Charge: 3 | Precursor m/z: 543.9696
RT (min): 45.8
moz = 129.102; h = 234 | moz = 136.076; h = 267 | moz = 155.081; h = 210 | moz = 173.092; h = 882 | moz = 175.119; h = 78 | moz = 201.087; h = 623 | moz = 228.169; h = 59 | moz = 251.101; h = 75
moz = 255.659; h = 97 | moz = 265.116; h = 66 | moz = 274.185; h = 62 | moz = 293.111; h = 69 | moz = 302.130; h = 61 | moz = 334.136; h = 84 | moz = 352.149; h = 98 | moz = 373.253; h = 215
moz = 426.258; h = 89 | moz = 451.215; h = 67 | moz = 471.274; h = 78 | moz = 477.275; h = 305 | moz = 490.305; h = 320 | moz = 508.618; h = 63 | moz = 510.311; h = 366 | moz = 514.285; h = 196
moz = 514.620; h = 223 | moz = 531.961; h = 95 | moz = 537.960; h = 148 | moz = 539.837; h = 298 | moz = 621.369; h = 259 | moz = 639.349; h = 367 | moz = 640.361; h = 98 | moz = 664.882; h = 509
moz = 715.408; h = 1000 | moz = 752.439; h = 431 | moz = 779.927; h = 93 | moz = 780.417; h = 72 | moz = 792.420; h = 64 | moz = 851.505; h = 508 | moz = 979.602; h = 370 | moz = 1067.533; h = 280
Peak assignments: 175.119: y1 +R; 274.185: y2 +V; 373.253: y3 +V; 510.311: y4 +H; 255.659: y4²⁺; 639.349: y5 +E; 752.439: y6 +L; 851.505: y7 +V; 426.258: y7²⁺; 979.602: y8 +K; 490.305: y8²⁺; 539.837: y9²⁺ +V; 621.369: y10²⁺ +Y; 664.882: y11²⁺ +S; 715.408: y12²⁺ +T; 477.275: y12³⁺; 779.927: y13²⁺ +E; 201.087: b2 +AE; 302.130: b3 +T; 173.092: a2; 537.960: precursor-H2O³⁺; 228.169: internal VK; 251.101: internal SY; 334.136: internal TSY-H2O; 352.149: internal TSY; 451.215: internal TSYV; 136.076: immonium Y
Shortlist:
* AETSYVKVLEHVVR, almost certain, 99%
Modifications: none
Elemental formula: C73H120N20O22
Theoretical neutral mass: 1628.8886 Da
Explained intensity: 82%
Order not shown by the fragments: none

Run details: Source species: Homo sapiens. Precursors were fragmented using HCD.